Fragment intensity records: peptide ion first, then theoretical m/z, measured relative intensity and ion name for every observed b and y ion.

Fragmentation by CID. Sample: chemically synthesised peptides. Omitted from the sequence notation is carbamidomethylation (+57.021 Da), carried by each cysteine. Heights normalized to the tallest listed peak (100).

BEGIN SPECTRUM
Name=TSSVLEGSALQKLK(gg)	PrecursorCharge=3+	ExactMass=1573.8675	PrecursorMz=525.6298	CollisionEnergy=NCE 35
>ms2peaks
189.09, 5 "b2"; 251.67, 1 "y3²⁺"; 261.16, 20 "y1"; 276.12, 4 "b3"; 315.70, 9 "y4²⁺"; 372.24, 18 "y5²⁺"; 374.24, 11 "y2"; 375.19, 7 "b4"; 407.76, 11 "y6²⁺"; 451.28, 7 "y7²⁺"
479.79, 17 "y8²⁺"; 488.27, 25 "b5"; 502.33, 29 "y3"; 544.31, 15 "y9²⁺"; 601.32, 63 "b12²⁺"; 617.31, 10 "b6"; 630.39, 47 "y4"; 650.39, 32 "y11²⁺"; 657.87, 100 "b13²⁺"; 674.34, 15 "b7"
693.90, 99 "y12²⁺"; 737.42, 17 "y13²⁺"; 743.48, 16 "y5"; 761.37, 4 "b8"; 814.51, 12 "y6"; 832.40, 19 "b9"; 901.55, 1 "y7"; 945.49, 3 "b10"; 1073.55, 2 "b11"
END SPECTRUM

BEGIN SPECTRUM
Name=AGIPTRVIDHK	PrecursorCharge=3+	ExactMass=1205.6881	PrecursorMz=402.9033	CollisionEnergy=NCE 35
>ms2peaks
242.15, 10 "b3"; 284.17, 6 "y2"; 462.27, 2 "b9²⁺"; 483.28, 100 "y8²⁺"; 539.82, 3 "y9²⁺"; 568.33, 3 "y10²⁺"
END SPECTRUM

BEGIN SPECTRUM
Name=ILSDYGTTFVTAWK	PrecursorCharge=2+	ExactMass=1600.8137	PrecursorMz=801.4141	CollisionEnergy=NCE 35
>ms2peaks
227.18, 2 "b2"; 314.21, 4 "b3"; 333.19, 14 "y2"; 404.23, 11 "y3"; 429.23, 7 "b4"; 505.28, 45 "y4"; 587.30, 4 "y10²⁺"; 592.30, 20 "b5"; 604.35, 19 "y5"; 649.32, 7 "b6"
688.33, 18 "y12²⁺"; 744.87, 7 "y13²⁺"; 750.37, 9 "b7"; 751.41, 31 "y6"; 851.41, 7 "b8"; 852.46, 30 "y7"; 953.51, 22 "y8"; 998.48, 6 "b9"; 1010.53, 100 "y9"; 1097.55, 16 "b10"
1173.59, 34 "y10"; 1198.60, 4 "b11"; 1269.64, 7 "b12"; 1288.62, 17 "y11"; 1375.65, 74 "y12"; 1455.72, 9 "b13"; 1488.74, 1 "y13"
END SPECTRUM

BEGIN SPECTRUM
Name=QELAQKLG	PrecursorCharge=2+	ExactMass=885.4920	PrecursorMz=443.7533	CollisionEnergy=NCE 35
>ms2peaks
189.12, 10 "y2"; 223.14, 3 "y4²⁺"; 258.11, 14 "b2"; 258.66, 2 "y5²⁺"; 315.20, 17 "y6²⁺"; 317.22, 100 "y3"; 349.70, 3 "b6²⁺"; 371.19, 7 "b3"; 379.72, 2 "y7²⁺"; 406.24, 42 "b7²⁺"
516.31, 39 "y5"; 570.29, 4 "b5"; 629.40, 27 "y6"; 698.38, 10 "b6"
END SPECTRUM

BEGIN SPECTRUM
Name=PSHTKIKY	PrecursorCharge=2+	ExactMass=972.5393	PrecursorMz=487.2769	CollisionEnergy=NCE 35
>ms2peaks
182.08, 16 "y1"; 185.09, 5 "b2"; 310.18, 9 "y2"; 322.15, 4 "b3"; 395.23, 44 "y6²⁺"; 396.74, 100 "b7²⁺"; 423.26, 11 "y3"; 438.75, 15 "y7²⁺"; 551.36, 11 "y4"; 652.40, 16 "y5"
664.38, 11 "b6"; 789.46, 13 "y6"; 792.47, 15 "b7"; 876.49, 4 "y7"
END SPECTRUM